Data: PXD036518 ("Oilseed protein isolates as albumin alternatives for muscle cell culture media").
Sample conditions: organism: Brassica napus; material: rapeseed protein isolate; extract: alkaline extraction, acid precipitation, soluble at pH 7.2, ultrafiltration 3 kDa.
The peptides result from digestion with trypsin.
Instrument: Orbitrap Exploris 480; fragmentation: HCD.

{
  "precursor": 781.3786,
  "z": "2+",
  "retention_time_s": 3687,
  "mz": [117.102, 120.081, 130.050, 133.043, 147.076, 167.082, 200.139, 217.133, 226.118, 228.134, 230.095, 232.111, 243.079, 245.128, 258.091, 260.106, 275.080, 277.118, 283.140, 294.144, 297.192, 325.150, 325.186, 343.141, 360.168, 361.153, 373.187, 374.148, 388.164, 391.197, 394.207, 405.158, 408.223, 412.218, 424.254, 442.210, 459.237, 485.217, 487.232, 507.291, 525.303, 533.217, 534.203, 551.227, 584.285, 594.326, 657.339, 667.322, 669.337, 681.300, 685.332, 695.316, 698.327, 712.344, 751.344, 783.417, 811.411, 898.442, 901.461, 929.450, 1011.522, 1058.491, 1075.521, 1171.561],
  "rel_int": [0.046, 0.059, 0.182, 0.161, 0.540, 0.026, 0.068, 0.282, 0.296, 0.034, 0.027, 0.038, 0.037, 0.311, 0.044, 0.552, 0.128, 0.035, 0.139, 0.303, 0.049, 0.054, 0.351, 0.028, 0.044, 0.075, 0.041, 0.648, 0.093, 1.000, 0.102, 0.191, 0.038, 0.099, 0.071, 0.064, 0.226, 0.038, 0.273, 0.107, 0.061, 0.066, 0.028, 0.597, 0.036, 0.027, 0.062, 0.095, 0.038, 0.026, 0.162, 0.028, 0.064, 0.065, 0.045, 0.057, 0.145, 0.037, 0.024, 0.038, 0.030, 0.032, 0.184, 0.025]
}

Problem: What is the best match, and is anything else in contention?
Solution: VC(cam)NIPQVSIC(cam)PFQ
How sure: confident, 99%

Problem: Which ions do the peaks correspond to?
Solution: y1 at 147.076, y2 at 294.144, y3 at 391.197, y4 at 551.227, y6 at 751.344, y9 at 1075.521, b2 at 260.106, b3 at 374.148, b4 at 487.232, b5 at 584.285, b6 at 712.344, b7 at 811.411, b8 at 898.442, b9 at 1011.522, b10 at 1171.561, y1-NH3 at 130.050, y2-NH3 at 277.118, y3-H2O at 373.187, y4-H2O at 533.217, y4-NH3 at 534.203, y9-NH3 at 1058.491, b6-NH3 at 695.316, a2 at 232.111, a4 at 459.237, a7 at 783.417, int NI-CO at 200.139, int PF-CO at 217.133, int PQ at 226.118, int NI at 228.134, int C(cam)P-CO at 230.095, int PF at 245.128, int C(cam)P at 258.091, int C(cam)N at 275.080, int NIP at 325.186, int SIC(cam)-H2O at 343.141, int SIC(cam) at 361.153, int C(cam)NI at 388.164, int C(cam)PF at 405.158, int PQVS at 412.218, int C(cam)NIP at 485.217, int PQVSI at 525.303, int PQVSIC(cam) at 685.332, imm. F at 120.081, imm. C(cam) at 133.043

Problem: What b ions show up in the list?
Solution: b2, b3, b4, b5, b6, b7, b8, b9 and b10.

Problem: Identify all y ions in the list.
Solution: y1, y2, y3, y4, y6 and y9.

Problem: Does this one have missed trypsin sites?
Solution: The peptide contains none.

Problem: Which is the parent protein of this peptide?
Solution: (rape) hypothetical protein (DARMORV10_C01P23300.1, A0A816R9F0, Brassica napus), residues 163 to 175; it is shared, with other genes numbering 5.